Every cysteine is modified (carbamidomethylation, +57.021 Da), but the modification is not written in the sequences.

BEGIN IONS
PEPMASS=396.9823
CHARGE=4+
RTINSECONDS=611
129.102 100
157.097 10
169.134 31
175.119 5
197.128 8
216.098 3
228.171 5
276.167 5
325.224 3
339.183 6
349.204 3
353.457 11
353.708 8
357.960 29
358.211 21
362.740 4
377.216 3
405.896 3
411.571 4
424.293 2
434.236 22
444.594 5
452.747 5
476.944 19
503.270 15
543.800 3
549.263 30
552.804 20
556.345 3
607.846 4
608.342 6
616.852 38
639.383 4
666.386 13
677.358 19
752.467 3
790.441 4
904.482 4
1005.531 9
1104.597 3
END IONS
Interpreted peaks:
a2 129.102
y11^2+ 616.852
VP-28 internal 169.134
y5 549.263
y13^4+ 357.960
y4 434.236
y13^4+ M+1 358.211
y10^2+ 552.804
y13^3+ 476.944
y6 677.358
y9^2+ 503.270
y12^2+ 666.386
b2 157.097
y9 1005.531
VP internal 197.128
y11-17^2+ 608.342
y6^2+ 339.183
y2 276.167
y12^3+ 444.594
y8^2+ 452.747
y1 175.119
VK internal 228.171
y8 904.482
y11^3+ 411.571
y7 790.441
PVKVTN internal 639.383
y11-18^2+ 607.846
y10-18^2+ 543.800
y10 1104.597
TN internal 216.098
PVK internal 325.224
y3 377.216
VPVK internal 424.293
First choice: GVPVKVTNIKDGTTR
Certainty: very strong
Modifications: none; Chemical formula: C68H121N21O22; Calculated mass: 1583.8995 Da; Mass error: +0.4 ppm; Explained intensity: 93%; Cleavages seen: 13 of 14; Protein: Argininosuccinate synthase (Ass1, P16460); Taxon: Mus musculus; Precursor neutral mass: 1583.900 Da

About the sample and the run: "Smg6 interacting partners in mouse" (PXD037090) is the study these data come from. Organism of origin: Mus musculus. The study asks how the NMD endonuclease SMG6 acts in male germ cells and whether it links to the chromatoid body and the piRNA pathway. Testis lysates from adult mice were immunoprecipitated with anti-SMG6, anti-SMG7 or rabbit IgG control, and the bound proteins were identified by mass spectrometry. The digestion used trypsin. Instrument: LTQ Orbitrap Elite (fragmentation by HCD).